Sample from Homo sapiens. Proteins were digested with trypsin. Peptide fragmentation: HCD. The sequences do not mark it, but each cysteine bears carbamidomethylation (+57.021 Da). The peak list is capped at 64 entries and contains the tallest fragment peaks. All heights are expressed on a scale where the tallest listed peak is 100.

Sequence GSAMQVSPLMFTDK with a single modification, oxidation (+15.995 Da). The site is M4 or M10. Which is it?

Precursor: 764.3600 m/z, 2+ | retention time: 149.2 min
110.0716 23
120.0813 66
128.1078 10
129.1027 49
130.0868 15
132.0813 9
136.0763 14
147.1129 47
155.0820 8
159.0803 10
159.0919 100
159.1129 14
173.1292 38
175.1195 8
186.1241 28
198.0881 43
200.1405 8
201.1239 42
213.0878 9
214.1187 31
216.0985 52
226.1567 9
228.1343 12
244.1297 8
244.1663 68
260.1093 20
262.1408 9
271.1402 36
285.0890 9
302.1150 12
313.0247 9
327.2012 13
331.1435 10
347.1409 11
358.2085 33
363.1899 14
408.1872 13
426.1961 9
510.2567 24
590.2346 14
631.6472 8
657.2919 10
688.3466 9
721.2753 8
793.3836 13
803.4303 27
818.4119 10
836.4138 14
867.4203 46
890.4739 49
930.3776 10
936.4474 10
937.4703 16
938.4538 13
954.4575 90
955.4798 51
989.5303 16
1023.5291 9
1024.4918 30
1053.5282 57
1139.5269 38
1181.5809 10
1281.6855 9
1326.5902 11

Agreement with y7 at 867.4203, y8 at 954.4575 and y9 at 1053.5282 is found for M10 but not for M4. The peptide is GSAMQVSPLM[+15.9949]FTDK, with the modification on M10.

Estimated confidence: fairly confident, 90%
Peaks accounted for: 120.0813 -> F immonium; 129.1027 -> y1-18; 130.0868 -> y1-17; 147.1129 -> y1; 198.0881 -> b3-18; 216.0985 -> b3; 244.1297 -> y2-18; 262.1408 -> y2; 331.1435 -> AMQ internal; 347.1409 -> b4; 363.1899 -> y3; 510.2567 -> y4; 657.2919 -> y5; 803.4303 -> y7-64; 867.4203 -> y7; 936.4474 -> y8-18; 954.4575 -> y8; 989.5303 -> y9-64; 1053.5282 -> y9; 1181.5809 -> y10